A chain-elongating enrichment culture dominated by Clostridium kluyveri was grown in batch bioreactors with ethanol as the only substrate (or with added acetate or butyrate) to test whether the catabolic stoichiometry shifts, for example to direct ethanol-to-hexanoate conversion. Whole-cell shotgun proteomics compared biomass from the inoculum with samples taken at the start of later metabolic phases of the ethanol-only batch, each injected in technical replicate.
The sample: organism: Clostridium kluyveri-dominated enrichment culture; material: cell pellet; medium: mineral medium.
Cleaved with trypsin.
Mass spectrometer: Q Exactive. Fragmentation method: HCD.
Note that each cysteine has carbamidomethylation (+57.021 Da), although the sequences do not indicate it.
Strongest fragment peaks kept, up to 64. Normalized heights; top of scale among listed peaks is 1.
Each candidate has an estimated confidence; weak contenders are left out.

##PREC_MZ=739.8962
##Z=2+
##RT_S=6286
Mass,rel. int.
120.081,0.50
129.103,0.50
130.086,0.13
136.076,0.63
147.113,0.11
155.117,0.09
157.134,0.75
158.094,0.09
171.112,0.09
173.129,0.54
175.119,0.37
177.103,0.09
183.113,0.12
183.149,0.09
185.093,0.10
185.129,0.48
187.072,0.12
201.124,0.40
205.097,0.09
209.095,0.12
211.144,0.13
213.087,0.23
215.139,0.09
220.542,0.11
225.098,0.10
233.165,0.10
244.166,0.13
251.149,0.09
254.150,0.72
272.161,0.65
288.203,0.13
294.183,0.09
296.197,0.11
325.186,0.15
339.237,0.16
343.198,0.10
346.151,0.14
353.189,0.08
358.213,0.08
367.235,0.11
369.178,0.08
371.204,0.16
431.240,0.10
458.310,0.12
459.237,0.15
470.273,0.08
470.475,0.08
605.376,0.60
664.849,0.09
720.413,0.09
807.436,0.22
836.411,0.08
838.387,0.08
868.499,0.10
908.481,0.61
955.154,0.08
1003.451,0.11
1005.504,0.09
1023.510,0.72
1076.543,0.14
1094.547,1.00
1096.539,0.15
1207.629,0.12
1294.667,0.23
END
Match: ALSLADTSDFGILR (confidence 0.99)
Modifications: none
Molecular formula: C65H107N17O22
Calculated monoisotopic mass: 1477.7777 Da
Bonds covered: 11 of 13
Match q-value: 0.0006
Precursor neutral mass: 1477.778 Da
Order not fixed by the main ion series: A1-L2, G11-I12
Peak assignments: 1094.547: y10; 157.134: a2; 1023.510: y9; 254.150: b3-H2O; 272.161: b3; 908.481: y8; 605.376: y5; 173.129: int(LS-CO); 120.081: imm(F); 185.129: b2; 201.124: int(LS); 175.119: y1; 1294.667: y12; 807.436: y7; 1076.543: y10-H2O; 244.166: a3; 288.203: y2; 1207.629: y11; 183.113: int(LS-H2O); 187.072: int(AD); 458.310: y4; 367.235: b4-H2O; 205.097: int(FG); 177.103: int(FG-CO); 158.094: y1-NH3; 171.112: int(GI); 720.413: y6; 1005.504: y9-H2O